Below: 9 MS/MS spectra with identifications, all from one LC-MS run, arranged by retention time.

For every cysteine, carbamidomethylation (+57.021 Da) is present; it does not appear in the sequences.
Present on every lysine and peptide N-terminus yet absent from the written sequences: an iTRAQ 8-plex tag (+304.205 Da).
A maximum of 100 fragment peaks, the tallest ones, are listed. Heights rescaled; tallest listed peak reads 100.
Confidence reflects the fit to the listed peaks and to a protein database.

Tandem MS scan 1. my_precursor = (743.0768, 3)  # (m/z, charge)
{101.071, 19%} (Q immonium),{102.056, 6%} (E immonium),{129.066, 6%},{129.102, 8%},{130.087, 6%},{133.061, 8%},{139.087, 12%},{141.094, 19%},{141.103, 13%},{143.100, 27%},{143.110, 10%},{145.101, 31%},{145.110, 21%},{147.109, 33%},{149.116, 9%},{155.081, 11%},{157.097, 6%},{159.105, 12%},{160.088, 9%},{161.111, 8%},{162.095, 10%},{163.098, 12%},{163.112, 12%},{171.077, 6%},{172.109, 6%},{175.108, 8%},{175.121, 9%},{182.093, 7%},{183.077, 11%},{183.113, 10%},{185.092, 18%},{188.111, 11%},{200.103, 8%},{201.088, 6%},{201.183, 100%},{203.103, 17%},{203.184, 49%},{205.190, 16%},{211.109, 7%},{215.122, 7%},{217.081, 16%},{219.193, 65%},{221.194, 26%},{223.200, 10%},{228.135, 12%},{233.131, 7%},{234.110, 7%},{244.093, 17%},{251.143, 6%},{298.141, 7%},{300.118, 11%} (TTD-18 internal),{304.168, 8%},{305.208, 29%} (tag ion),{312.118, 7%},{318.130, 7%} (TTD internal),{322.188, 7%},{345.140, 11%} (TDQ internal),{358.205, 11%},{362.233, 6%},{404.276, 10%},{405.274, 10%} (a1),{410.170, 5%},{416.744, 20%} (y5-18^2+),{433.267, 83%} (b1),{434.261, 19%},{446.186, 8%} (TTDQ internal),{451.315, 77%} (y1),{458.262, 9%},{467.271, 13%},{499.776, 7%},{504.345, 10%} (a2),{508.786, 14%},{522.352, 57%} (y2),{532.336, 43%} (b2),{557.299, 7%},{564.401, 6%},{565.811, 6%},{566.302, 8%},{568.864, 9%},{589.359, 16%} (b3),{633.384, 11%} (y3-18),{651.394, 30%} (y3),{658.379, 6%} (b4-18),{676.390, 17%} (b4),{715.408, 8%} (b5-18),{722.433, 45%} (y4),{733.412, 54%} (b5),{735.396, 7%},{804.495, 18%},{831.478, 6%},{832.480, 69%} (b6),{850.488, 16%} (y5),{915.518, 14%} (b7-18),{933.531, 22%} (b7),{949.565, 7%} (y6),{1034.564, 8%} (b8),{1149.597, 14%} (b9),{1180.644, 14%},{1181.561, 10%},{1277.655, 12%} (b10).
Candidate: QVGSGVTTDQVQAEAK at M+1
Conf.: confident
Mods: only the fixed ones | Calculated monoisotopic mass: 2225.2113 Da | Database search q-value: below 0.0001 | Residues the ladder does not order: none

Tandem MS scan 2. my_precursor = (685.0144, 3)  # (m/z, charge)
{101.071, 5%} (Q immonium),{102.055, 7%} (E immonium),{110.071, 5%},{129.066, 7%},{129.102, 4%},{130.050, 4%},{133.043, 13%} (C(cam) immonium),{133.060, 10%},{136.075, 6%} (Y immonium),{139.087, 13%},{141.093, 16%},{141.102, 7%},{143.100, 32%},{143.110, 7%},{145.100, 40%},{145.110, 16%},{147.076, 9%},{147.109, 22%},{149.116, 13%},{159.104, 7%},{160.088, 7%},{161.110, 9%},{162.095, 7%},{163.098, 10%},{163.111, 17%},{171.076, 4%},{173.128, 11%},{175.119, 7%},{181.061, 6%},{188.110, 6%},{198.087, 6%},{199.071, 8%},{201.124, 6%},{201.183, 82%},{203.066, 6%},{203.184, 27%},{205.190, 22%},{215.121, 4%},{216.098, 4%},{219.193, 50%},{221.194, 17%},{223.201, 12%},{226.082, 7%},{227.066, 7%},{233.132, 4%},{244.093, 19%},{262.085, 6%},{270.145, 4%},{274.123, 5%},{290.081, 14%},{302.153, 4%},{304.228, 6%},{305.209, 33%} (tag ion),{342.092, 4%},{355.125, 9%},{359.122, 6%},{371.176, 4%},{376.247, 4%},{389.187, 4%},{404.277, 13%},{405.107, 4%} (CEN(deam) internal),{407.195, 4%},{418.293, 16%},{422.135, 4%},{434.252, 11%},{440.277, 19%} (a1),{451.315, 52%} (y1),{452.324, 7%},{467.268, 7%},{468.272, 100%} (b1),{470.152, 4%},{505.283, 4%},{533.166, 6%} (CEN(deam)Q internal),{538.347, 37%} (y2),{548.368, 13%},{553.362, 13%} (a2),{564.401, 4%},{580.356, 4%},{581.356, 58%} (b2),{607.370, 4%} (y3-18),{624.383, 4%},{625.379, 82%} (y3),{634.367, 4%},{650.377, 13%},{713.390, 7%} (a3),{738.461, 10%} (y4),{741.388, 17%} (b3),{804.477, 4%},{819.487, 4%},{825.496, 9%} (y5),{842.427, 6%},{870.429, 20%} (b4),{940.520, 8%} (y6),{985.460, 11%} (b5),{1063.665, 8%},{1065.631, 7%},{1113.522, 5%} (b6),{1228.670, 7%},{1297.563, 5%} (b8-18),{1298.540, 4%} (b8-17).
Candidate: YICEN(deam)QDSISSK
Conf.: probable
Other contenders: YICENQ(deam)DSISSK [unlikely]
Same sequence; the site is what is uncertain.
Mods: deamidation on N5 | Calculated monoisotopic mass: 2052.0295 Da | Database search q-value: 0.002 | Protein: Albumin (ALB, P02768) | Organism: Homo sapiens | Residues the ladder does not order: none

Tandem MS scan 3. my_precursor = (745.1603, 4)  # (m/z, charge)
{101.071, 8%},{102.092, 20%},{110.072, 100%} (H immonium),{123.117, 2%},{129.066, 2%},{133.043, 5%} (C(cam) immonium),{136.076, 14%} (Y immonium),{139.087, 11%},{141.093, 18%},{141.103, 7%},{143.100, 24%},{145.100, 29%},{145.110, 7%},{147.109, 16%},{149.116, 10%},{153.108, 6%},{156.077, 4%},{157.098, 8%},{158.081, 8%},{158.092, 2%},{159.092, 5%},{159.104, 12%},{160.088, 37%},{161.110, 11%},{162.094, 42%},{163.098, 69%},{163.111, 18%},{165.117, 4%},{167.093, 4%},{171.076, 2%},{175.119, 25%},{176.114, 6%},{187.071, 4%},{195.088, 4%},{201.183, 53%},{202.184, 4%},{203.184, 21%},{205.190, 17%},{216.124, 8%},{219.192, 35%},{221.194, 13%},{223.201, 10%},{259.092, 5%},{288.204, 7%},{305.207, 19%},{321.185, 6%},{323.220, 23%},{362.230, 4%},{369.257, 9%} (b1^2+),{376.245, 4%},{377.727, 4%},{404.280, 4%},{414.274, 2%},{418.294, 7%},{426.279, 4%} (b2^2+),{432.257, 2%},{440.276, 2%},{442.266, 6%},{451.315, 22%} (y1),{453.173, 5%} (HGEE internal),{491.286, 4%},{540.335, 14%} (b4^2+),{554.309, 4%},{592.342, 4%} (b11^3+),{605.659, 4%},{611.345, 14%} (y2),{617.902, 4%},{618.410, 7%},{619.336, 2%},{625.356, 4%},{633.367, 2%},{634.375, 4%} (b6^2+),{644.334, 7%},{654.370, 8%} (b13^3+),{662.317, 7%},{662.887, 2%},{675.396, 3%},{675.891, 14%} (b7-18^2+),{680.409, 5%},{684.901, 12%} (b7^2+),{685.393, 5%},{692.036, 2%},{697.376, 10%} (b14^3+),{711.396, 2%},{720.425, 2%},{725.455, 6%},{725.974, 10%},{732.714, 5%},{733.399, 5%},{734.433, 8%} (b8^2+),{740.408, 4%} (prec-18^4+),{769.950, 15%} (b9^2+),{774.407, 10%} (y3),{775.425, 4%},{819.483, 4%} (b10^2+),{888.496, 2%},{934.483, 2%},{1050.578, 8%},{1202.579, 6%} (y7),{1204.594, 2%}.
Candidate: KNLDSTTVAVHGEEIYCK at M+1
Conf.: confident
Mods: only the fixed ones | Calculated monoisotopic mass: 2975.6154 Da | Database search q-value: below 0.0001 | Protein: Cysteine and glycine-rich protein 1 (CSRP1, P21291) | Organism: Homo sapiens | Residues the ladder does not order: L3-D4, S5-T6, G12-E13

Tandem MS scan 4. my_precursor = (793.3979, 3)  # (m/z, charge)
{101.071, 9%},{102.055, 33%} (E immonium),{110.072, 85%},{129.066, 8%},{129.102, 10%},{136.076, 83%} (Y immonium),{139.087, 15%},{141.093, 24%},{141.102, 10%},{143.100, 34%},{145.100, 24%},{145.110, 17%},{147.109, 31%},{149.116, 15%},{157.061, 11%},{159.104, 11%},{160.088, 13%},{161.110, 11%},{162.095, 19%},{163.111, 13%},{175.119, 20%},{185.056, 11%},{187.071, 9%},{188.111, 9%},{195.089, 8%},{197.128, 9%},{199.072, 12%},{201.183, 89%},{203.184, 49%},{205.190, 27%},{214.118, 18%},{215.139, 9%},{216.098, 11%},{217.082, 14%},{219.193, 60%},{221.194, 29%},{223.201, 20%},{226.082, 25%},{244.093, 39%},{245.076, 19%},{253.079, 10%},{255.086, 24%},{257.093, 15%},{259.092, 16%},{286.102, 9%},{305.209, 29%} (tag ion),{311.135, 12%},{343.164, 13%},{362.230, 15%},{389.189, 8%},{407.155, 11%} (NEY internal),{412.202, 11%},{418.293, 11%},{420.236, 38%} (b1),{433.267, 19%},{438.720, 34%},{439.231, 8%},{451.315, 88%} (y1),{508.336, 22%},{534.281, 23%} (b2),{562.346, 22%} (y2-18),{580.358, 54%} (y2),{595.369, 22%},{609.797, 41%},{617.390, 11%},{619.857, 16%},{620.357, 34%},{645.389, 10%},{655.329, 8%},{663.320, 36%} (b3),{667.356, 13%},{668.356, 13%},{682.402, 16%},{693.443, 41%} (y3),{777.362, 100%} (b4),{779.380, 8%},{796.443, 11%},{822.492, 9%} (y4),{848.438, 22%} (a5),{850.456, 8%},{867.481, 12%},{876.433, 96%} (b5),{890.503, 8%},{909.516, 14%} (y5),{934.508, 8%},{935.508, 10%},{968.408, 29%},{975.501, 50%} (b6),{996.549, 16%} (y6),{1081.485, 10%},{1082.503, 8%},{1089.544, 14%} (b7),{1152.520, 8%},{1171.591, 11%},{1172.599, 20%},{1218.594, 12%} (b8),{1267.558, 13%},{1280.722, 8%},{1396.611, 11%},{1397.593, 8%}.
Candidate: DNENVVNEYSSELEK at M+1
Conf.: confident
Mods: only the fixed ones | Calculated monoisotopic mass: 2376.1906 Da | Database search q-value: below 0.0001 | Protein: Fibrinogen beta chain (FGB, P02675) | Organism: Homo sapiens | Residues the ladder does not order: none

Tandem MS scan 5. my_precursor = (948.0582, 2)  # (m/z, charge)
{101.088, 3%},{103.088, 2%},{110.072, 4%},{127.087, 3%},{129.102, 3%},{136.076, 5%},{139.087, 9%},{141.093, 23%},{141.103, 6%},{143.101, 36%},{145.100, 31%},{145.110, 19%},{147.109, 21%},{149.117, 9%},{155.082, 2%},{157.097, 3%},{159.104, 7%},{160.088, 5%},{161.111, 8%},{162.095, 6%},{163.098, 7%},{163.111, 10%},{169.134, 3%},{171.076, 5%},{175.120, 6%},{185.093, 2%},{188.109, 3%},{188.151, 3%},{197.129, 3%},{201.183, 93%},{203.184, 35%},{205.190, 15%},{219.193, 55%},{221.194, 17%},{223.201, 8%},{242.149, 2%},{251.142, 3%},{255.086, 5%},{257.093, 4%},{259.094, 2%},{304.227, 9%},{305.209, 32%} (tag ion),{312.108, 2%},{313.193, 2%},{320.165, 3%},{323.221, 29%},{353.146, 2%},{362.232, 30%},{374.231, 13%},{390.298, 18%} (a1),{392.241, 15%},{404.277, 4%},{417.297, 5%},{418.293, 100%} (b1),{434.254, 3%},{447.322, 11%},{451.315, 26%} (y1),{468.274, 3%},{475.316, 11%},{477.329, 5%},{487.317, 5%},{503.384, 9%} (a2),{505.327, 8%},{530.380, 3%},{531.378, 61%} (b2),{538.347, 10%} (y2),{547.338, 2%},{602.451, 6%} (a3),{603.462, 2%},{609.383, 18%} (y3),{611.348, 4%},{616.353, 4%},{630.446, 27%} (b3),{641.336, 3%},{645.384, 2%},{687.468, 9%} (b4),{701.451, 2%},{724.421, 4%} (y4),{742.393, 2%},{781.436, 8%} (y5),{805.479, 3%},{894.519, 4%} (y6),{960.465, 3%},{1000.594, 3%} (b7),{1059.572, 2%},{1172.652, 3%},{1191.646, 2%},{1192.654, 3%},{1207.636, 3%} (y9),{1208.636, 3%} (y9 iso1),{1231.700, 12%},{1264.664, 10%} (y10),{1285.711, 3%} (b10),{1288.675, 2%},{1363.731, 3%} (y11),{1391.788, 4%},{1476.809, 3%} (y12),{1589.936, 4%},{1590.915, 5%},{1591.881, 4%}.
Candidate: ILVGPSEIGDASK at M+1
Conf.: confident
Mods: only the fixed ones | Calculated monoisotopic mass: 1893.1033 Da | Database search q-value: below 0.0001 | Protein: Filamin-C (FLNC, Q14315) | Organism: Homo sapiens | Residues the ladder does not order: P5-E7

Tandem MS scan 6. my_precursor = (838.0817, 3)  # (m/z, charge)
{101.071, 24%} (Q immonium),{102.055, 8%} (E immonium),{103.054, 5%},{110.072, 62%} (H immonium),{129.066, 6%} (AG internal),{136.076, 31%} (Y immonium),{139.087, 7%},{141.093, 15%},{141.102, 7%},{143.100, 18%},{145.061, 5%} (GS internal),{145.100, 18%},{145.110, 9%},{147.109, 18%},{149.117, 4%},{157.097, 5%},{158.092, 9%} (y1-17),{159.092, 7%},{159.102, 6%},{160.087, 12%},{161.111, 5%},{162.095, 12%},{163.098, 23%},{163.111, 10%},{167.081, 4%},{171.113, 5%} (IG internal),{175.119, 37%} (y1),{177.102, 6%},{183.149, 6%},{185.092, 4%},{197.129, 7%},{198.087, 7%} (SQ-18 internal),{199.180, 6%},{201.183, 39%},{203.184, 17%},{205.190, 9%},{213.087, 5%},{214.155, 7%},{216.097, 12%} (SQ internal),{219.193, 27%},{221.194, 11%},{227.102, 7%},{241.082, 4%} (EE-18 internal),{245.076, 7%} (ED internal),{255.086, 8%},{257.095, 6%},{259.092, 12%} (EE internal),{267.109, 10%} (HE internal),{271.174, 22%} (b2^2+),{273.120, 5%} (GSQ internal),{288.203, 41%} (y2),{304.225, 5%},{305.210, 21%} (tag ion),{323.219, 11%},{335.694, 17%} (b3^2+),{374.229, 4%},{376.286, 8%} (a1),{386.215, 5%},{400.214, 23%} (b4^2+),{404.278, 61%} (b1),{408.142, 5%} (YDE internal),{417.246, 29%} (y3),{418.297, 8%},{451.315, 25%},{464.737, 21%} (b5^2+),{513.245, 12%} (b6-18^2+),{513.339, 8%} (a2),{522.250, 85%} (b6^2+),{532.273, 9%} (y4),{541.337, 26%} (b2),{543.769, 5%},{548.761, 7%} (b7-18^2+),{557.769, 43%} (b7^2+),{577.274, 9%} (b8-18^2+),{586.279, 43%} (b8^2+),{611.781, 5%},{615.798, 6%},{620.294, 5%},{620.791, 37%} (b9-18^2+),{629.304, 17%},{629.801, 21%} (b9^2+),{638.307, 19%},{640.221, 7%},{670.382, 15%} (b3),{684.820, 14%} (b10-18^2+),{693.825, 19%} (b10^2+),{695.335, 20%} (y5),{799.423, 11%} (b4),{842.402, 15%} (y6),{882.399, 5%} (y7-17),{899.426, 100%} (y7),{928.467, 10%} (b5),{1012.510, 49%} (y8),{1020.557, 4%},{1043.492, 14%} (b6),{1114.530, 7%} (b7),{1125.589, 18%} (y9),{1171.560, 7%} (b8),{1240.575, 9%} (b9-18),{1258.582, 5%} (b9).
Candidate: VHEEEDAGSQLIGFYDEIR at M+1
Conf.: confident
Mods: only the fixed ones | Calculated monoisotopic mass: 2510.2232 Da | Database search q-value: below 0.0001 | Protein: Inter-alpha-trypsin inhibitor heavy chain H5 (ITIH5, Q86UX2) | Organism: Homo sapiens | Residues the ladder does not order: none

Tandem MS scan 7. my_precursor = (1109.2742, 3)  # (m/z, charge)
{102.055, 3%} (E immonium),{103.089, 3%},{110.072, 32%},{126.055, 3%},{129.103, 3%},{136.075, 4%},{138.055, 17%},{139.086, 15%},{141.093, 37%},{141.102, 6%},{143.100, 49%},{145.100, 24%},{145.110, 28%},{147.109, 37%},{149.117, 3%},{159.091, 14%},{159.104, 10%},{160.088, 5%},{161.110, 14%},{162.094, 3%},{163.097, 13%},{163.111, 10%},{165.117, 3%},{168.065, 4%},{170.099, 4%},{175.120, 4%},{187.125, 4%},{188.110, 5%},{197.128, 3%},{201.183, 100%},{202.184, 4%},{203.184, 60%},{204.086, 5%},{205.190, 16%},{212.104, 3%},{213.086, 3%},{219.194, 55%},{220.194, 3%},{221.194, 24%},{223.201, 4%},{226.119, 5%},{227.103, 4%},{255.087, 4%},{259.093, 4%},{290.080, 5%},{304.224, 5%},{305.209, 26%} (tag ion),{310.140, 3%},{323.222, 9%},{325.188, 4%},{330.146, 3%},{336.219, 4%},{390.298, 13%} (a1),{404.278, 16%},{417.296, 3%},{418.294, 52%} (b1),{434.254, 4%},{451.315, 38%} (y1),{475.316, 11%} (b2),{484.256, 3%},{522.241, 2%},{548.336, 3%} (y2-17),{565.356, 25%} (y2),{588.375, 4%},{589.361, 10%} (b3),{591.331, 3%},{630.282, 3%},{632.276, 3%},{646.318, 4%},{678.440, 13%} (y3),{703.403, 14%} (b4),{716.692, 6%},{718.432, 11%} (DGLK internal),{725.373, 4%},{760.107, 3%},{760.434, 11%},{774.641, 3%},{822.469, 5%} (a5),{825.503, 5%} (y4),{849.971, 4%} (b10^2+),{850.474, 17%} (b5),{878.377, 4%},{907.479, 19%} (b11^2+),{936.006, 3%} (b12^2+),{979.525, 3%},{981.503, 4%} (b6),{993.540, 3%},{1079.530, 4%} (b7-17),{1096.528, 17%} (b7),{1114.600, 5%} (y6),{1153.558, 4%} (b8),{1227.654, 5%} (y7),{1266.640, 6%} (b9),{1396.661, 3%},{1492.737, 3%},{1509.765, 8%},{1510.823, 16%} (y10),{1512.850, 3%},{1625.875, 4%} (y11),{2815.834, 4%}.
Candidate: IGNNFMDGLKDGIILCEFINK at M+2
Conf.: confident
Mods: only the fixed ones | Calculated monoisotopic mass: 3322.8186 Da | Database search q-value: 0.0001 | Protein: Calponin-1 (CNN1, P51911) | Organism: Homo sapiens | Residues the ladder does not order: C16-E17

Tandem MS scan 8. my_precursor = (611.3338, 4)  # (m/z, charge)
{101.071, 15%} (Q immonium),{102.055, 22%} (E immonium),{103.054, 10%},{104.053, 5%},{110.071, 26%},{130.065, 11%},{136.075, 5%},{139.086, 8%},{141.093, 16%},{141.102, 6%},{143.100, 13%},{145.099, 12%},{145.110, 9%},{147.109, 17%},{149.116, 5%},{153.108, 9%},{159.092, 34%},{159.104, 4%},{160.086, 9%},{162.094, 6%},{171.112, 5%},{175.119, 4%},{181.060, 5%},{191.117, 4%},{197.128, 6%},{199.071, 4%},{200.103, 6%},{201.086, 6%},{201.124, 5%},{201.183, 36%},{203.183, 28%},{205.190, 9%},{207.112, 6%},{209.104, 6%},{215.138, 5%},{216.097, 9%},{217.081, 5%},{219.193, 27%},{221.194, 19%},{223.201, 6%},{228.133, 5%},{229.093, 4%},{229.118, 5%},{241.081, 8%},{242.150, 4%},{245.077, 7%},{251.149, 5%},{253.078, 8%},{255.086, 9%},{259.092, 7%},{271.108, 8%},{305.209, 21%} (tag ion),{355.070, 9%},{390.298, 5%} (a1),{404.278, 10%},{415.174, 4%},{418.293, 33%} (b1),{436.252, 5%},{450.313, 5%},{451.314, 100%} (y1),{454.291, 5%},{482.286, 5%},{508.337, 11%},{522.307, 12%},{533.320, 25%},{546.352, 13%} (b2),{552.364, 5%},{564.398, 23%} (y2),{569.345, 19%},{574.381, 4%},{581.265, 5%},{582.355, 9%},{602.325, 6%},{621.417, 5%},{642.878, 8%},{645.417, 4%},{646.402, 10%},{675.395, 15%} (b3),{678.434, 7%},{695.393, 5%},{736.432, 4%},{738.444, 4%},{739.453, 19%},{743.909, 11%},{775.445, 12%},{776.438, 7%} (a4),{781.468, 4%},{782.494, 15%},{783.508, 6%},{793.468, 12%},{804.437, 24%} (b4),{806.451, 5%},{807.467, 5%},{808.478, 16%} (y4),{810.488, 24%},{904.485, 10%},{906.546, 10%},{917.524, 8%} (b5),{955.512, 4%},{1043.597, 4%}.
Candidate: LQEELSQAESTIDELK at M+1
Conf.: confident
Mods: only the fixed ones | Calculated monoisotopic mass: 2440.3158 Da | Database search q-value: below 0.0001 | Protein: Dynactin subunit 1 (DCTN1, Q14203) | Organism: Homo sapiens | Residues the ladder does not order: S6-I12, D13-E14

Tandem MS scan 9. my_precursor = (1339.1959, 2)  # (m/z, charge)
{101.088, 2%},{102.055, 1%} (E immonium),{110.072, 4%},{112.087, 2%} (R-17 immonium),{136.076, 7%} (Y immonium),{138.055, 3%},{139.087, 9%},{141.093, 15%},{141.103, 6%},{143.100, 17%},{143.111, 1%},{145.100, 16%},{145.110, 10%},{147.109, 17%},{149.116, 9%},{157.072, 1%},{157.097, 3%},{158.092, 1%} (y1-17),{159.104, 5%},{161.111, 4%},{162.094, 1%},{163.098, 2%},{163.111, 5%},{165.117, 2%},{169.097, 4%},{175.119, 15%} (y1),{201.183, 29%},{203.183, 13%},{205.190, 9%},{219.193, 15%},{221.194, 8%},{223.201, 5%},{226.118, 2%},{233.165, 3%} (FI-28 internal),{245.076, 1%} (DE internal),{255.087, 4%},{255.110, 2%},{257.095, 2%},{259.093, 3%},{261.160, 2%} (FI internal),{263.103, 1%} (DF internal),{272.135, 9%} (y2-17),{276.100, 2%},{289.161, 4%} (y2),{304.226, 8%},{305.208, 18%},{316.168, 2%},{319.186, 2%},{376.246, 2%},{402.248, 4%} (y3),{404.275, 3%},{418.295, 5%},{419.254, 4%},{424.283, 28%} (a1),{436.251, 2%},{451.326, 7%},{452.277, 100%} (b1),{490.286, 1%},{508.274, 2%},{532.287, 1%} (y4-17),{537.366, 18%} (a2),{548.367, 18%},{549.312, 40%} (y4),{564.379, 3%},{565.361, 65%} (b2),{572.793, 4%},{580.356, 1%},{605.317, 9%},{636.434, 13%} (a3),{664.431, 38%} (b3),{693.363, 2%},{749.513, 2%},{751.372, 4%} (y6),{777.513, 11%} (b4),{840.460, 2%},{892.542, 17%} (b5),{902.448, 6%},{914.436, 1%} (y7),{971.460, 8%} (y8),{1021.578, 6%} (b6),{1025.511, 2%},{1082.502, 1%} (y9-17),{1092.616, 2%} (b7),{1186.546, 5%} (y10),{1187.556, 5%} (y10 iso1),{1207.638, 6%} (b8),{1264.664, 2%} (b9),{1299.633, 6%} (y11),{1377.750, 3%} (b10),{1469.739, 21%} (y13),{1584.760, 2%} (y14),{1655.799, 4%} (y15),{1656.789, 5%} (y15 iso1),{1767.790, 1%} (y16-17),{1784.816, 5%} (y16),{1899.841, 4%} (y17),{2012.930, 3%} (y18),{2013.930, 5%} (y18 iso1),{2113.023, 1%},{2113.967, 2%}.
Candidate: FLVLDEADGLLSQGYSDFINR at M+1
Conf.: confident
Mods: only the fixed ones | Calculated monoisotopic mass: 2675.3750 Da | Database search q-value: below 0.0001 | Protein: ATP-dependent RNA helicase DDX1 (DDX1, Q92499) | Organism: Homo sapiens | Residues the ladder does not order: S12-Q13, S16-D17

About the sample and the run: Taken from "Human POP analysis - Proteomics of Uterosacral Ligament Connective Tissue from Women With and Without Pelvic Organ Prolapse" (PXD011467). The analysed material came from Homo sapiens. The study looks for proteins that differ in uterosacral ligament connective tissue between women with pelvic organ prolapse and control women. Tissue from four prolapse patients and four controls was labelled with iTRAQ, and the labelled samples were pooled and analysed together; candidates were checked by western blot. Conditions of this sample: material: uterosacral ligament connective tissue. The digestion used trypsin. Acquisition instrument: Q Exactive.